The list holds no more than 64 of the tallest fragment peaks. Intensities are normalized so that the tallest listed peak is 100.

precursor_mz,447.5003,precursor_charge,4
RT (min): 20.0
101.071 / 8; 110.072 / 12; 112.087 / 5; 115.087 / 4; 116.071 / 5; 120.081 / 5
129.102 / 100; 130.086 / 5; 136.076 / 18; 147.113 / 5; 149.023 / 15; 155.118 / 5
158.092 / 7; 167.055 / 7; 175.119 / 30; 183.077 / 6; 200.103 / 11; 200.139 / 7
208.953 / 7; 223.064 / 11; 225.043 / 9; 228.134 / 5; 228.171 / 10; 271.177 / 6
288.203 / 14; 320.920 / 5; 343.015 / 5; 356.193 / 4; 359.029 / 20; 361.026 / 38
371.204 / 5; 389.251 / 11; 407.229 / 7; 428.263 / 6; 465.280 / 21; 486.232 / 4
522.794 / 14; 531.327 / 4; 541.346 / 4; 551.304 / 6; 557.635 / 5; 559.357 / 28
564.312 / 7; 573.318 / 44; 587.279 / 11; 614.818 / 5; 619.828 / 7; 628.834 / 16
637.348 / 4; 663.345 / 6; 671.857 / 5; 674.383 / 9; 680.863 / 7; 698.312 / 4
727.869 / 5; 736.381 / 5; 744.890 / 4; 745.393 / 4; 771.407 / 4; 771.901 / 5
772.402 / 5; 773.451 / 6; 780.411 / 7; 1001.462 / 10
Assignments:
y1 +R	175.119
y2 +L	288.203
y3 +T	389.251
y5 +LG	559.357
y6 +D	674.383
y7 +V	773.451
y8^2+ +R	465.280
y9^2+ +D	522.794
y10^2+ +T	573.318
y11^2+ +Q	637.348
y12^2+ +S	680.863
y13^2+ +Q	744.890
y14^2+ +A	780.411
b2 +VK	228.171
b11^2+	614.818
y1-NH3	158.092
y2-NH3	271.177
y4-H2O	428.263
y5-H2O	541.346
y10-H2O^2+	564.312
y11-NH3^2+	628.834
y12-H2O^2+	671.857
y13-NH3^2+	736.381
y14-H2O^2+	771.407
y14-NH3^2+	771.901
int AQ	200.103
int KA	200.139
int DRV	371.204
int DRVD	486.232
immonium Q	101.071
immonium R-NH3	112.087
y13^2+ 13C	745.393
y14-NH3^2+ 13C	772.402
Best hit: VKAQSQTDRVDLGTLR
Confidence: 99%
Modifications: none | Molecular formula: C74H131N25O26 | Calculated monoisotopic mass: 1785.9697 Da | Bond coverage: 13 of 15 | Protein match: HLA class I histocompatibility antigen, A alpha chain (HLA-A, P04439) | Protein positions: 91-106 | Taxon: Homo sapiens | Neutral mass: 1785.972 Da | Stretches of unproven order: V1-K2, L12-G13

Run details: This sample is of Homo sapiens origin. The sample: strain: EBV-transformed B-lymphoblastoid cell line; material: cells; medium: RPMI with 10% fetal calf serum; extract: HLA-DQ bound peptides, anti-DQ affinity purification and acid elution; method: nano-LC C18, Q Exactive data-dependent acquisition, positive mode. The fragmentation method was HCD.